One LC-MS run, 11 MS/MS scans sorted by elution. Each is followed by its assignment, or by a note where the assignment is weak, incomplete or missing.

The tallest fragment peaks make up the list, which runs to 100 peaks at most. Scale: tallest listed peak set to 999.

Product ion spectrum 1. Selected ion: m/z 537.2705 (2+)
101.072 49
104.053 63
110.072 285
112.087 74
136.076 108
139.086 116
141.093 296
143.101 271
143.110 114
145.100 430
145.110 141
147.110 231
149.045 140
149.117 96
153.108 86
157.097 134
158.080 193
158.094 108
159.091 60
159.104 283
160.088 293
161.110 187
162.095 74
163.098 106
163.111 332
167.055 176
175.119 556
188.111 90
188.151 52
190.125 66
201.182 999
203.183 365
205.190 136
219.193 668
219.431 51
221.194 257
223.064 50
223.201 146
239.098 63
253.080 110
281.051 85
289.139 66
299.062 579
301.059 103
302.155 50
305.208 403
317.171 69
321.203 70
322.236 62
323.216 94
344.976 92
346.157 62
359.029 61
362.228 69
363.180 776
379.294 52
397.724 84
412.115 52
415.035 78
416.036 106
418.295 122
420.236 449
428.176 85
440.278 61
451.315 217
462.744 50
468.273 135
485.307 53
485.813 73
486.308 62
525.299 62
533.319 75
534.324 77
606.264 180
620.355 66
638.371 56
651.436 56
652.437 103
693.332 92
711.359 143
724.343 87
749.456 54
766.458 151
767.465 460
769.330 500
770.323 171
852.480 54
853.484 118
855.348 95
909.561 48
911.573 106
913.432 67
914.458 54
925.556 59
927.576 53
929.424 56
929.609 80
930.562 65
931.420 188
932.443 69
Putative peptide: not identified

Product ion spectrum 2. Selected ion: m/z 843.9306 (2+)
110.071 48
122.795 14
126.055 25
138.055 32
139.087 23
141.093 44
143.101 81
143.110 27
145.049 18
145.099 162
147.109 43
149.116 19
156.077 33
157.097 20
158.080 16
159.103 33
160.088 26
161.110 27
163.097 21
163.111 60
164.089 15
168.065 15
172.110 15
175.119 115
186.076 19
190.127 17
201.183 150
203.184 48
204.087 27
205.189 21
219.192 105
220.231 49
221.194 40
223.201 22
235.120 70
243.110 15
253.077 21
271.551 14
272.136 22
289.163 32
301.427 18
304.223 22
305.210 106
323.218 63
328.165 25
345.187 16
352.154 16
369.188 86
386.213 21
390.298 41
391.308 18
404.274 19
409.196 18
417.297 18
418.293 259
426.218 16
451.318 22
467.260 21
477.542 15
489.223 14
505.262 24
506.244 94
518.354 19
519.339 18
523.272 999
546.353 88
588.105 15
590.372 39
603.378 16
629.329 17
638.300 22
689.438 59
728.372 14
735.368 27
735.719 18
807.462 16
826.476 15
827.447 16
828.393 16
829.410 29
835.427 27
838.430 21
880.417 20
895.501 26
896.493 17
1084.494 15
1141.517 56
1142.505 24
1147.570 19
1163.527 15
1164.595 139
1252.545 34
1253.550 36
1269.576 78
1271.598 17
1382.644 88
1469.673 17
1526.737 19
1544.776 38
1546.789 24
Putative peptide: (+304.21)-IQGGFNQDPHNR
Estimated confidence: secure
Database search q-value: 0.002
From protein: YLP motif-containing protein 1 (C7M84_008867, A0A423T8K3)
Labelled peaks:
110.071  imm H
175.119  y1
235.120  int. PH
243.110  int. NQ
272.136  y2-NH3
289.163  y2
390.298  a1
409.196  y3-NH3
418.293  b1
426.218  y3
505.262  y4-H2O
506.244  y4-NH3
518.354  a2
523.272  y4
546.353  b2
603.378  b3
638.300  y5
807.462  b5
835.427  parent-NH3++
880.417  y7
1084.494  y9
1141.517  y10
1147.570  b8-NH3
1164.595  b8
1252.545  y11-NH3
1253.550  y11-NH3 13C
1269.576  y11

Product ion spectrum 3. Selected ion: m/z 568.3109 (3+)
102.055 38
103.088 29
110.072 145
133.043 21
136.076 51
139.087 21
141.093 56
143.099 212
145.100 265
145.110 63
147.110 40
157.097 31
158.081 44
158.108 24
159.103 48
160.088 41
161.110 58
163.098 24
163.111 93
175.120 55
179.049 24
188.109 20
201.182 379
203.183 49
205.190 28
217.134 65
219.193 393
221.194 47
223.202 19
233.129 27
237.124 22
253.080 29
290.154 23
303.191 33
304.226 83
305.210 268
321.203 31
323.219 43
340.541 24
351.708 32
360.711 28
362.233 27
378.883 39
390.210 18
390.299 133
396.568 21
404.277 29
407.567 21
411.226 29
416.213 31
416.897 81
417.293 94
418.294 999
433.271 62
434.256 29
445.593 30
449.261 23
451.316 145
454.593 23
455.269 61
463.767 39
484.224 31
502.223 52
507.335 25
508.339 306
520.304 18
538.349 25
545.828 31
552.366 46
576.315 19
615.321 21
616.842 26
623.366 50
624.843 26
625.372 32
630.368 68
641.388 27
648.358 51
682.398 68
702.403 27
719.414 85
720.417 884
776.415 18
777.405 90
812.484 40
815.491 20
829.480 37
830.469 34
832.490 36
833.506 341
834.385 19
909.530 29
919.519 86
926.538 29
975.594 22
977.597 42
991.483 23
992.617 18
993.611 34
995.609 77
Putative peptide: (+304.21)-GASQEPFGSSK(+304.21)
Estimated confidence: probable
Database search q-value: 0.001
From protein: Putative la-related protein 1-like (C7M84_013687, A0A3R7QI54)
Labelled peaks:
102.055  imm E
305.210  cleaved tag
362.233  b1
433.271  b2
451.316  y1
463.767  y6++
520.304  b3
538.349  y2
625.372  y3
648.358  b4
682.398  y4
777.405  b5
829.480  y5
926.538  y6

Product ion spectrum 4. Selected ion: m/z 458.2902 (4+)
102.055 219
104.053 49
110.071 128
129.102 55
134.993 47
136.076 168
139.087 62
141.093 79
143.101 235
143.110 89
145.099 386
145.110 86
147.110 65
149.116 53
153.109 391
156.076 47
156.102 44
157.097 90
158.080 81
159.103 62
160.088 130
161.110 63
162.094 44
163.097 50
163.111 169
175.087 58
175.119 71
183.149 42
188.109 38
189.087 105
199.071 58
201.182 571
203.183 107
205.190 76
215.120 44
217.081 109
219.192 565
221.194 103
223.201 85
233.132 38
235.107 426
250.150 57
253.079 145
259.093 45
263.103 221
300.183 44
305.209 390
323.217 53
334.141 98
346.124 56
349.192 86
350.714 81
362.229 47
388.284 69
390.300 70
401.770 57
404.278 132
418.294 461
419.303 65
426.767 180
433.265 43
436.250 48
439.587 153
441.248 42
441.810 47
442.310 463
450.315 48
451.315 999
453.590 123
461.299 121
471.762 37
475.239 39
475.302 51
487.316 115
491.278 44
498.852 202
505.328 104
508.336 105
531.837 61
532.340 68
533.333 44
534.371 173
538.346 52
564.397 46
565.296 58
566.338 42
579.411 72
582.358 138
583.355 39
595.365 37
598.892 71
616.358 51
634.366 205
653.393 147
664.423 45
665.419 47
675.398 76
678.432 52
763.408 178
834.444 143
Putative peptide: (+304.21)-ISEEAIK(+304.21)K(+304.21)
Estimated confidence: secure
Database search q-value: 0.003
From protein: Protein phosphatase 1B (C7M84_008469, A0A423T9I1)
Labelled peaks:
102.055  imm E
305.209  cleaved tag
346.124  int. SEE
390.300  a1
418.294  b1
442.310  y2++
451.315  y1
487.316  b2-H2O
498.852  y3++
505.328  b2
534.371  y4++
598.892  y5++
616.358  b3-H2O
634.366  b3
763.408  b4
834.444  b5

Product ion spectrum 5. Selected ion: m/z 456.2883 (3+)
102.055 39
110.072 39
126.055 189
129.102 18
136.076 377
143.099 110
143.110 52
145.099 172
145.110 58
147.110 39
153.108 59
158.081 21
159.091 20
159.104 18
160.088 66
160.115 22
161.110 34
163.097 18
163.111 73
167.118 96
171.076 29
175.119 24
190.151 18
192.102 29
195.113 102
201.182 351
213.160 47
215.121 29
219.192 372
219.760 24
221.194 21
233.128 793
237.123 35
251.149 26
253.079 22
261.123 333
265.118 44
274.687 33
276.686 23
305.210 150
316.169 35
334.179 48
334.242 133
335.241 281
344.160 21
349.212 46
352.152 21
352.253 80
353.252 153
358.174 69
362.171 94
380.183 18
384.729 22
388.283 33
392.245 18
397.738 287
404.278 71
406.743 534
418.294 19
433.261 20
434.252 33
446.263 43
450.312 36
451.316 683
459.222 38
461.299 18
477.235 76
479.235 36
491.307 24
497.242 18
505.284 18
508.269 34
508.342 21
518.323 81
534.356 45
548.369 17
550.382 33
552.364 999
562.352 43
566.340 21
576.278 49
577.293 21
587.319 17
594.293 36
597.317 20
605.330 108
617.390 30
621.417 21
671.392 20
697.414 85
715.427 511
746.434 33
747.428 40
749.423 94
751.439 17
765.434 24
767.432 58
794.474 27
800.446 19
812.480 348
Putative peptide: (+304.21)-VNVEAVK(+304.21)
Estimated confidence: uncertain
Labelled peaks:
102.055  imm E
305.210  cleaved tag
404.278  b1
451.316  y1
518.323  b2
550.382  y2
617.390  b3
621.417  y3
746.434  b4
800.446  b5-NH3

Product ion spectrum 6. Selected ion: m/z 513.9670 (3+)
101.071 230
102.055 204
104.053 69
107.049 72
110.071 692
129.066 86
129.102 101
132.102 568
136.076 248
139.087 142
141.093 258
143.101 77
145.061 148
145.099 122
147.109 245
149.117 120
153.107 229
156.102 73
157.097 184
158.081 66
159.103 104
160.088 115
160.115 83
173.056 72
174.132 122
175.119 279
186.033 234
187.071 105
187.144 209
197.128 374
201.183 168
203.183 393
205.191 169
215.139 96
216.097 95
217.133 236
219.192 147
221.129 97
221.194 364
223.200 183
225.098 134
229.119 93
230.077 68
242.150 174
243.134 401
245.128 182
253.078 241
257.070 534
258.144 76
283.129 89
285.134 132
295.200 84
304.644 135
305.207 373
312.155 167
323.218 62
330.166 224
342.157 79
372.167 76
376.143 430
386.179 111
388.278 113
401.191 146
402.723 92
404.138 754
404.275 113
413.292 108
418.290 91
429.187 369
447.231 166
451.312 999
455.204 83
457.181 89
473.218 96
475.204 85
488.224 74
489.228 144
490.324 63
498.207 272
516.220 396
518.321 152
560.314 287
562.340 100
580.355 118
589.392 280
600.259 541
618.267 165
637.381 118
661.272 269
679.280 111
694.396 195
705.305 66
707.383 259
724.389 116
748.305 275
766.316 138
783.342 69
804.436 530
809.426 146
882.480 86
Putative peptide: no confident match

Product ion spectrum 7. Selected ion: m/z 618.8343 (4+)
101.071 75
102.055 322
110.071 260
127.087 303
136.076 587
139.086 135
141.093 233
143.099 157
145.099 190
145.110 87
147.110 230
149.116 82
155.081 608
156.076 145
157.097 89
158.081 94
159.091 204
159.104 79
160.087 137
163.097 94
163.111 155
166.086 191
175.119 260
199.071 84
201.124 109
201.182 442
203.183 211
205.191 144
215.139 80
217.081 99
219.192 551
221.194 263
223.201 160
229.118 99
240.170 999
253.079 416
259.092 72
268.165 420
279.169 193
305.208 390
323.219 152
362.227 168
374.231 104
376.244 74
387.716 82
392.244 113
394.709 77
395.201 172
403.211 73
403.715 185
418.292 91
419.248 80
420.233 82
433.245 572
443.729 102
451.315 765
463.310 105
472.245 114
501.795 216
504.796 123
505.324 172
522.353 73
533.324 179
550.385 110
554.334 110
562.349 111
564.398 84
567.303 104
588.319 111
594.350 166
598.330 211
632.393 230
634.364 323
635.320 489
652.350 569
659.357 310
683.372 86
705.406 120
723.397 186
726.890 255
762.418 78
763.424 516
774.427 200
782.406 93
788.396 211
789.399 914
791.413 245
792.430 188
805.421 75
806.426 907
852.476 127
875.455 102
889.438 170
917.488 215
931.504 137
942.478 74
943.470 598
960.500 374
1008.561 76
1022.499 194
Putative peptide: (+304.21)-SLEASVESEEVTWNK(+304.21)R
Estimated confidence: probable
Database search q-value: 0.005
From protein: Putative ribosome-binding protein 1 isoform X4 (C7M84_002150, A0A3R7N799)
Labelled peaks:
102.055  imm E
159.091  imm W
175.119  y1
392.244  b1
504.796  y5++
505.324  b2
554.334  y6++
634.364  b3
683.372  y8++
705.406  b4
726.890  y9++
774.427  b5-H2O
782.406  y10-H2O++
791.413  y10++
792.430  b5
875.455  y12-H2O++

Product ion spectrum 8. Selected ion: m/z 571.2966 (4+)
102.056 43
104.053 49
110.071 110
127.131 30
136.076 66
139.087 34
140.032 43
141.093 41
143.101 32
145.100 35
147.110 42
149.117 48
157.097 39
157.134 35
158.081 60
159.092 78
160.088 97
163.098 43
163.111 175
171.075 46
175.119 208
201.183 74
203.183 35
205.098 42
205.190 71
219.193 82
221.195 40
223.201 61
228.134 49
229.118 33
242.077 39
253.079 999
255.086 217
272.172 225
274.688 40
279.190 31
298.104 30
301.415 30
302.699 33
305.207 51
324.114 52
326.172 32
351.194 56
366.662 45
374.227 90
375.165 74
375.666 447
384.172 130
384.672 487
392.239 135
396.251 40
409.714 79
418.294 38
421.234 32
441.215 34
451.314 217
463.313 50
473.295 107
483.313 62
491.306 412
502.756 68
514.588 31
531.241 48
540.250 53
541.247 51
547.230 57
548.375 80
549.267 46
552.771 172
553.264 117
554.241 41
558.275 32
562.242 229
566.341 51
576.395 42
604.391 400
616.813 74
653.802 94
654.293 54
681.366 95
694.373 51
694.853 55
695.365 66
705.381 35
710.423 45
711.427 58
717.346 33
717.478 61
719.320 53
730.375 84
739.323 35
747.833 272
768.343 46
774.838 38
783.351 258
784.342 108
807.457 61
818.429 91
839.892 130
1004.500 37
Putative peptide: (+304.21)-SVILAGMSDFHDRTC(+57.02)IR
Estimated confidence: secure
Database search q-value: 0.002
From protein: Metalloendopeptidase (C7M84_020532, A0A3R7QAF3)
Labelled peaks:
104.053  imm M
110.071  imm H
175.119  y1
392.239  b1
463.313  a2
473.295  b2-H2O
491.306  b2
552.771  y8++
576.395  a3
604.391  b3
653.802  y10++
705.381  y5
717.478  b4
719.320  y11++
739.323  y12-NH3++
747.833  y12++
774.838  y13-NH3++
783.351  y13++
839.892  y14++

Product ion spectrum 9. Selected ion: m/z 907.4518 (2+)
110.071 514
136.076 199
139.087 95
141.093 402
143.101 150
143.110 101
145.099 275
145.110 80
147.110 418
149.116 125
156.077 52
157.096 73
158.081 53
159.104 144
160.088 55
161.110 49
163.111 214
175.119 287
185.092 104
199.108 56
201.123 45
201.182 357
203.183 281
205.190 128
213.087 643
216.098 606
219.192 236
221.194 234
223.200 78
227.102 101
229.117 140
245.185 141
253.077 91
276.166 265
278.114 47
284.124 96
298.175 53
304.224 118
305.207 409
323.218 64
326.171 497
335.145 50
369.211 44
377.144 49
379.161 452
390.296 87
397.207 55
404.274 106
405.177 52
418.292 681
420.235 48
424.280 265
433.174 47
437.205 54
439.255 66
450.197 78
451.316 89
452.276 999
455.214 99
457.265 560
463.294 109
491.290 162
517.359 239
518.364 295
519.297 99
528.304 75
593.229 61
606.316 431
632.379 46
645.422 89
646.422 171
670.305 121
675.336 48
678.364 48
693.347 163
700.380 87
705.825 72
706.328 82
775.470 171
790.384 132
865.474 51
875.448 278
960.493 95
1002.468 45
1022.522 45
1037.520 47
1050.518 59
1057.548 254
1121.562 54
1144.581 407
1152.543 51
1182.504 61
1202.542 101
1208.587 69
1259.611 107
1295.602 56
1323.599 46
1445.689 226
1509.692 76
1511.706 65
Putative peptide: (+304.21)-WDSPPYPTMM(+15.99)IR
Estimated confidence: outside chance
Other candidates: (+304.21)-WDSPPYPTM(+15.99)MIR, outside chance
Labelled peaks (first sequence):
136.076  imm Y
175.119  y1
455.214  y7-H2O++
463.294  a1
491.290  b1
606.316  b2
675.336  b3-H2O
693.347  b3
700.380  y6-CH4SO
875.448  parent-CH4SO++
960.493  y8-CH4SO
1022.522  a6
1050.518  b6
1057.548  y9-CH4SO
1121.562  y9
1144.581  y10-CH4SO
1208.587  y10
1259.611  y11-CH4SO
1323.599  y11

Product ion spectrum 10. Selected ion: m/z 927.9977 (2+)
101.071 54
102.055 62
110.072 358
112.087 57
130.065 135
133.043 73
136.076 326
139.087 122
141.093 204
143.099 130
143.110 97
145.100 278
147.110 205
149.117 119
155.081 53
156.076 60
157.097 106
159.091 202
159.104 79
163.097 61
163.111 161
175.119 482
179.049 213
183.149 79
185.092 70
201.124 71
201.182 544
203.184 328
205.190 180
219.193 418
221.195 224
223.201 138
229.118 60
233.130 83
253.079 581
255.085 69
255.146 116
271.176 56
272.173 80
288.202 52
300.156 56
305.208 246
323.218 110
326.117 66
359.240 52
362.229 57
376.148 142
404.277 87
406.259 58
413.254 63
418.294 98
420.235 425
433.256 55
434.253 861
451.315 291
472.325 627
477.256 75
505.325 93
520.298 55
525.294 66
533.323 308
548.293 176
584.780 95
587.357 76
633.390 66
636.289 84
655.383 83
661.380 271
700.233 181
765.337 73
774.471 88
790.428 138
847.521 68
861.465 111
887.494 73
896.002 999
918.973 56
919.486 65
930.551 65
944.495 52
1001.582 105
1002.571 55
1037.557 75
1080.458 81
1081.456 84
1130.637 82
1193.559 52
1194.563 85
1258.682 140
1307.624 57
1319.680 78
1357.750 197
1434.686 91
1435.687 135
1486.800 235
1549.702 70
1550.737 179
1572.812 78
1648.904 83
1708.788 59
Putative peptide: (+304.21)-EVQEAM(+15.99)FIDLALR
Estimated confidence: secure
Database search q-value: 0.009
Labelled peaks:
101.071  imm Q
102.055  imm E
112.087  imm R-NH3
175.119  y1
271.176  y2-NH3
288.202  y2
300.156  int. DLA
359.240  y3
406.259  a1
434.253  b1
472.325  y4
505.325  a2
533.323  b2
587.357  y5
633.390  a3
661.380  b3
790.428  b4
861.465  b5
896.002  parent-CH4SO++
919.486  parent-NH3++
944.495  b6-CH4SO
1001.582  y9-CH4SO
1258.682  y11-CH4SO
1319.680  b9-CH4SO
1357.750  y12-CH4SO

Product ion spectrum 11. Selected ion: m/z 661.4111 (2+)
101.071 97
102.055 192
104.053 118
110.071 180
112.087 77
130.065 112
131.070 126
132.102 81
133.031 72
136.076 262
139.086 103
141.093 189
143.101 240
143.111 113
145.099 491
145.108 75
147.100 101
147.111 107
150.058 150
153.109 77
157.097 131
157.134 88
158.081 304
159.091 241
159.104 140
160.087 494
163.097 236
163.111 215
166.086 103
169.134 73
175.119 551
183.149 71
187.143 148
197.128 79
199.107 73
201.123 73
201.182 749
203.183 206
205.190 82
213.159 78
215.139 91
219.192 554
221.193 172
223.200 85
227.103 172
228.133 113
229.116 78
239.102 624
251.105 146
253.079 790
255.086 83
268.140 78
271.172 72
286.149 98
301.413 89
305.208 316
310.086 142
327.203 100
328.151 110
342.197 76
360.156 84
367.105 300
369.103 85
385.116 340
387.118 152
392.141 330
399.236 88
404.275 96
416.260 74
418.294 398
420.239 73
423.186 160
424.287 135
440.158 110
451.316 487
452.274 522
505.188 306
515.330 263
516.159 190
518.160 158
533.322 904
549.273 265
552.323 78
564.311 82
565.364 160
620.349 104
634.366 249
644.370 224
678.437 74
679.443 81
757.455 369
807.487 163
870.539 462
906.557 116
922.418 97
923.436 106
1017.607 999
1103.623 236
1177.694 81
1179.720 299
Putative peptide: (+304.21)-FIIEVLQR
Estimated confidence: probable
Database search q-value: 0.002
From protein: Nuclear cap-binding protein subunit 1 (C7M84_000883, A0A3R7PXP8)
Labelled peaks:
101.071  imm Q
102.055  imm E
112.087  imm R-NH3
175.119  y1
286.149  y2-NH3
399.236  y3-NH3
416.260  y3
424.287  a1
452.274  b1
515.330  y4
565.364  b2
644.370  y5
757.455  y6
807.487  b4
870.539  y7
906.557  b5

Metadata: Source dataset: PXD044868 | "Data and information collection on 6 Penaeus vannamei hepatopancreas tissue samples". The specimen is from Penaeus vannamei. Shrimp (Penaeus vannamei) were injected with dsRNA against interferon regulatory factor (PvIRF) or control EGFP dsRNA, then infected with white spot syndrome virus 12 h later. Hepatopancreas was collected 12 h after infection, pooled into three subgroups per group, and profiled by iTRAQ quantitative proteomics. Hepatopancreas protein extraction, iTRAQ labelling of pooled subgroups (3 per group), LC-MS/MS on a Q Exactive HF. Sample conditions: material: hepatopancreas; treatment: white spot syndrome virus infection; time: 12 h post infection. Peptides were produced with trypsin as the protease. The measurements were made on Q Exactive HF.